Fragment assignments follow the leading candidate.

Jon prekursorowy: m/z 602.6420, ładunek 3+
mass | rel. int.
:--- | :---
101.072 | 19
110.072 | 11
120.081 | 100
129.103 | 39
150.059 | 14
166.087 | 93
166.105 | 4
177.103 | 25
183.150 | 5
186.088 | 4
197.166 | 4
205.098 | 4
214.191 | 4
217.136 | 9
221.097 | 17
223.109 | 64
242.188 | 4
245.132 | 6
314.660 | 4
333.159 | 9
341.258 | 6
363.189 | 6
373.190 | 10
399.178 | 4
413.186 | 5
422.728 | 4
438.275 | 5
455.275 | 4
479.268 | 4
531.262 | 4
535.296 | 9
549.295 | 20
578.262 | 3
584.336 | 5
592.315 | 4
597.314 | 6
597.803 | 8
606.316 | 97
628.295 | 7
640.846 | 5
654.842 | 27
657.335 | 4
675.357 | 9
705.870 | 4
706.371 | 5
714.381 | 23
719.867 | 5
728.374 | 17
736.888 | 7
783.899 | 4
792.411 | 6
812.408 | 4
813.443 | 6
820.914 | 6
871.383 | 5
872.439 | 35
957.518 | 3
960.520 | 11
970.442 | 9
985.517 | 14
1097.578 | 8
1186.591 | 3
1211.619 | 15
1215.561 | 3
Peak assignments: y1+ at 166.09; y2+ at 223.11; b2+ at 242.19; b3+ at 341.26; b5+ at 584.34; b7+ at 813.44; b8+ at 960.52; b9+ at 1097.58; b9++ at 549.30; b10+ at 1211.62; b10++ at 606.32; b11++ at 654.84; b12++ at 728.37; b13++ at 792.41; b14++ at 820.91; y2-H2O+ at 205.10; y3-H2O+ at 333.16; y5-NH3+ at 578.26; b4-NH3+ at 438.28; b10-H2O++ at 597.31; b10-NH3++ at 597.80; b12-NH3++ at 719.87; b13-NH3++ at 783.90; b14-NH3++ at 812.41; a2+ at 214.19; internal QG at 186.09; internal PF-CO at 217.14; internal PF at 245.13; internal PFQ at 373.19; internal FHN at 399.18; imm(Q) at 101.07; imm(H) at 110.07; imm(F) at 120.08
First choice: KIVNETQFHNPFQGF
How sure: near certain
Modifications: none | Molecular formula: C84H120N22O23 | Share of listed intensity explained: 67% | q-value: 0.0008 | Termini: one end was not made by the enzyme

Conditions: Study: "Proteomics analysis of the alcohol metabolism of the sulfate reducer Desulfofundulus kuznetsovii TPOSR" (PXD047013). The sample was prepared from Desulfofundulus sp. TPOSR. The proteins were cleaved with trypsin. Spectra from Orbitrap Exploris 480, fragmentation method HCD.